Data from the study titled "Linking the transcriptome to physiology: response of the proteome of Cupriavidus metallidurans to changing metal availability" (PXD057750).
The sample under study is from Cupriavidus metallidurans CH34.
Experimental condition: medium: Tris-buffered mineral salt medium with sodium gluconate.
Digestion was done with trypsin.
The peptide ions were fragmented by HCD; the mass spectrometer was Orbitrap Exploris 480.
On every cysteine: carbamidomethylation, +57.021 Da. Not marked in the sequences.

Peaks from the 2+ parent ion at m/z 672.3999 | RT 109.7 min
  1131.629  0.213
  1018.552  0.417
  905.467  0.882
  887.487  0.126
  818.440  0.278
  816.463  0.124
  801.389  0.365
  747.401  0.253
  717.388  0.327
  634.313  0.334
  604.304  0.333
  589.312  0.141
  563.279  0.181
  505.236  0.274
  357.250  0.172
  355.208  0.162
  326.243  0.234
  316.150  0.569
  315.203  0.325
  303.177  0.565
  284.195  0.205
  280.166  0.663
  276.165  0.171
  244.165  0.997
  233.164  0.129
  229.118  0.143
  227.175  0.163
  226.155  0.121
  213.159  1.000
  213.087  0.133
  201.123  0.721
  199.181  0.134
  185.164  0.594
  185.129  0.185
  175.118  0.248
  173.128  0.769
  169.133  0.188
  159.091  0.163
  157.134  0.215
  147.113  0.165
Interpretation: VLLLSALATGETR
Reliability: 0.99
Other possibilities: none
Mods: none
Chemical formula: C59H106N16O19
Monoisotopic mass: 1342.7820 Da
Mass error: +2.4 ppm
Matched intensity: 36%
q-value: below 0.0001
Protein: 3-phosphoshikimate 1-carboxyvinyltransferase (aroA, Q1LQH1)
Organism: Cupriavidus metallidurans
Precursor neutral mass: 1342.785 Da
Stretches of unproven order: V1-L2, T9-E11
Ion assignments:
  1131.629  0.213 [y11]
  1018.552  0.417 [y10]
  905.467  0.882 [y9]
  887.487  0.126 [?]
  818.440  0.278 [y8]
  816.463  0.124 [?]
  801.389  0.365 [?]
  747.401  0.253 [y7]
  717.388  0.327 [?]
  634.313  0.334 [y6]
  604.304  0.333 [?]
  589.312  0.141 [?]
  563.279  0.181 [y5]
  505.236  0.274 [?]
  357.250  0.172 [?]
  355.208  0.162 [?]
  326.243  0.234 [b3]
  316.150  0.569 [?]
  315.203  0.325 [?]
  303.177  0.565 [?]
  284.195  0.205 [?]
  280.166  0.663 [?]
  276.165  0.171 [y2]
  244.165  0.997 [?]
  233.164  0.129 [?]
  229.118  0.143 [?]
  227.175  0.163 [?]
  226.155  0.121 [?]
  213.159  1.000 [b2]
  213.087  0.133 [?]
  201.123  0.721 [?]
  199.181  0.134 [?]
  185.164  0.594 [a2]
  185.129  0.185 [?]
  175.118  0.248 [y1]
  173.128  0.769 [?]
  169.133  0.188 [?]
  159.091  0.163 [?]
  157.134  0.215 [?]
  147.113  0.165 [?]
Further peaks fit a co-eluting peptide: LGLVTLQSVSLTPDYAHAK [z=3] - y1 147.113, b3 284.195, y3 355.208, y5 589.312, y7 801.389